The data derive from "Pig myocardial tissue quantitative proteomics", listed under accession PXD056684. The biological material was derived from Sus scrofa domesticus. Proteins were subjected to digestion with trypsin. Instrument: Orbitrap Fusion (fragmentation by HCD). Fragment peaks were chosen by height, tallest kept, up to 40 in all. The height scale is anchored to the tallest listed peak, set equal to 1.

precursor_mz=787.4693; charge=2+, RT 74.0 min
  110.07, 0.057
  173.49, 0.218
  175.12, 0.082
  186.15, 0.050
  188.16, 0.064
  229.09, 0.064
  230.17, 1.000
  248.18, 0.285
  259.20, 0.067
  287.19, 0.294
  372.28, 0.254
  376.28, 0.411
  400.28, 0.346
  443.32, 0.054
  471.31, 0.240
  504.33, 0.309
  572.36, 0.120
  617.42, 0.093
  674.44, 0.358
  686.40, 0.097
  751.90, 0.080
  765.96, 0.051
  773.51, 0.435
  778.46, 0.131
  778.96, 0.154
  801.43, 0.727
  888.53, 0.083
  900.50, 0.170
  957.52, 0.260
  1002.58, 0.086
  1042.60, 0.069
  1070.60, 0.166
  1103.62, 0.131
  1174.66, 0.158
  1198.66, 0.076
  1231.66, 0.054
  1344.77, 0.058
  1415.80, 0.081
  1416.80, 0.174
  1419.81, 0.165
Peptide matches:
#1 (+229.16)-GIATNDVGIQK(+229.16) [secure, 99%]
PTMs: a TMT 6/10/11-plex tag on the N-terminus and a TMT 6/10/11-plex tag on K11; Chemical formula: C63[13C]8H122N16[15N]2O21; Precursor error: -0.0 ppm; Cleavages seen: 10 of 10; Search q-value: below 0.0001; Precursor neutral mass: 1572.924 Da; Stretches of unproven order: none
Annotation: 230.17 = cleaved tag | 259.20 = a1 | 287.19 = b1 | 372.28 = a2 | 376.28 = y1 | 400.28 = b2 | 443.32 = a3 | 471.31 = b3 | 504.33 = y2 | 572.36 = b4 | 617.42 = y3 | 674.44 = y4 | 686.40 = b5 | 773.51 = y5 | 778.46 = prec-H2O++ | 778.96 = prec-NH3++ | 801.43 = b6 | 888.53 = y6 | 900.50 = b7 | 957.52 = b8 | 1002.58 = y7 | 1042.60 = a9 | 1070.60 = b9 | 1103.62 = y8 | 1174.66 = y9 | 1198.66 = b10